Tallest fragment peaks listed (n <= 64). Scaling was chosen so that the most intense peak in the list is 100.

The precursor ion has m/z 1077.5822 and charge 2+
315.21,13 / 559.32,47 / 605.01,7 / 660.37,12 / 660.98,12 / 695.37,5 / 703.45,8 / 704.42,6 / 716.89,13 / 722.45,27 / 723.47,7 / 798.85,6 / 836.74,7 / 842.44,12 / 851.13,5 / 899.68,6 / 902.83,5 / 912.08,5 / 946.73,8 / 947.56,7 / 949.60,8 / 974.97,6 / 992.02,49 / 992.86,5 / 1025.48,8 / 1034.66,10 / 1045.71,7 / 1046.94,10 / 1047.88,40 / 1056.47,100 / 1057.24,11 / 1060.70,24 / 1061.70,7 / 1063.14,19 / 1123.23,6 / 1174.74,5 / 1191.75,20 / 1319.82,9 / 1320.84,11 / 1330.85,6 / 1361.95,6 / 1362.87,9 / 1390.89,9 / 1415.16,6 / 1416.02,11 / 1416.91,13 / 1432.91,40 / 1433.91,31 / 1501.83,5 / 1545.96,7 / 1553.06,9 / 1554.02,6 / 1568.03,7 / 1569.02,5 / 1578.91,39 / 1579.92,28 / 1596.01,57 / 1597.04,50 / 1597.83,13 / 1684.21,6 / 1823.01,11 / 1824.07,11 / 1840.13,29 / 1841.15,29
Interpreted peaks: 315.21: y3; 559.32: y5; 1361.95: y11; 1432.91: y12; 1545.96: y13; 842.44: y14++; 992.02: y16++; 949.60: b7; 1191.75: b9; 1319.82: b10; 660.37: b10++; 1596.01: b12; 1840.13: b14; 1045.71: b8-NH3; 1174.74: b9-NH3; 1578.91: b12-NH3; 1823.01: b14-NH3; 1034.66: a8; 1568.03: a12; 716.89: y12++ or b11++; 722.45: y6 or b5; 1433.91: y12 M+1; 1579.92: b12-NH3 M+1; 1597.04: b12 M+1; 1824.07: b14-NH3 M+1; 1841.15: b14 M+1
Peptide: (+43.01)-EWLHIARIEQLYPFPAK
ID confidence: favoured
Measured neutral mass: 2153.150 Da

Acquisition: Organism of origin: Bacillus subtilis subsp. subtilis str. 168. Recorded for this sample: strain: 168 trp+; material: cells; extract: Lys-C digest; method: LTQ Orbitrap Elite, CID. Which fragmentation method? CID. Fragment tolerance: 0.5 m/z.